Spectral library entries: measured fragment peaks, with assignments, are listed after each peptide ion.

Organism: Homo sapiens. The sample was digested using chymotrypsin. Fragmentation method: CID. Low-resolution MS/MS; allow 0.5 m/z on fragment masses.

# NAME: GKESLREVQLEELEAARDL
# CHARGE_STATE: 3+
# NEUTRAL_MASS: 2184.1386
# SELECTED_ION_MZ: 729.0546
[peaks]
368.19: 25.7
474.26: 19.1 y4
545.36: 31.2 y5
570.63: 14.2
596.46: 13.6
598.33: 13.6
601.08: 13.3
608.91: 19.4
613.44: 13.3
618.36: 14.3
619.13: 24.5
624.51: 18.8
627.31: 32.6
635.21: 36.1 b11^2+
635.91: 15.2
637.65: 14.1
638.35: 21.4
646.41: 25.1
647.23: 27.3
654.19: 15.0
662.53: 23.2
663.57: 17.9
673.54: 12.9
674.30: 40.3 y6
675.17: 12.9 y6 isotope
679.40: 16.4
685.51: 47.1 b18^3+
691.75: 20.1
696.59: 24.4
700.06: 48.1 b12^2+
708.76: 13.3
709.64: 13.2
711.22: 56.9
712.34: 18.5
714.09: 27.1
715.24: 15.9
716.71: 28.3
717.71: 17.7
719.75: 33.0
720.37: 59.6
756.53: 45.2 b13^2+
783.47: 14.5
787.50: 19.9 y7
815.36: 13.6
819.23: 15.9
821.15: 39.6 b14^2+
836.14: 13.2 y14^2+
856.64: 26.9 b15^2+
886.43: 18.3
892.15: 29.1 b16^2+
897.16: 14.8
899.48: 17.3 b8
912.53: 14.2
916.45: 23.9 y8
927.47: 21.1
928.68: 13.0
936.12: 19.3 y16^2+
943.39: 13.9
961.73: 100.0
962.60: 40.7
970.14: 24.8 b17^2+
1000.79: 30.0 y17^2+
1027.67: 20.7 b18^2+ or b9
1090.50: 57.0
//
ID confidence: 99%